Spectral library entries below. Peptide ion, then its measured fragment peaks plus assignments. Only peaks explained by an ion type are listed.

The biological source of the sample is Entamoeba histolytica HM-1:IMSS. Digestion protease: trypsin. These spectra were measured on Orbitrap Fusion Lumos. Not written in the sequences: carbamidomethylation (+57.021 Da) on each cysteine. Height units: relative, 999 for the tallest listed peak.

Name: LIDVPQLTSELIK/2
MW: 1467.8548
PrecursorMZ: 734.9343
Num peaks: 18
199.181 531 a2+
201.124 144 internal ID-CO
215.140 42 internal LT
226.119 115 internal PQ
227.175 296 b2+
229.118 77 internal ID
242.149 46 internal QL
339.203 53 internal PQL
342.203 906 b3+
506.289 47 y9-NH3++
514.803 274 y9++
656.327 60 internal PQLTSE
690.406 44 y6+
803.487 102 y7+
931.546 49 y8+
1028.598 999 y9+
1127.671 62 y10+
1242.698 187 y11+
Conf.: 99%

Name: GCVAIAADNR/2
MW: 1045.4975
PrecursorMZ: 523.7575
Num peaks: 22
133.043 59 Imm-C(cam)
143.118 44 internal VA-CO
157.134 43 internal AI-CO
171.113 64 internal VA
175.119 142 y1+
185.129 45 internal AI
190.064 139 a2+
218.059 892 b2+
272.135 67 y2-NH3+
289.162 637 y2+
317.128 400 b3+
331.143 44 internal CVA
360.170 44 a4+
388.165 163 b4+
404.188 74 y3+
475.226 189 y4+
546.263 743 y5+
642.321 48 y6-NH3+
659.346 611 y6+
713.356 44 y7-NH3+
730.383 999 y7+
829.451 488 y8+
Conf.: 99%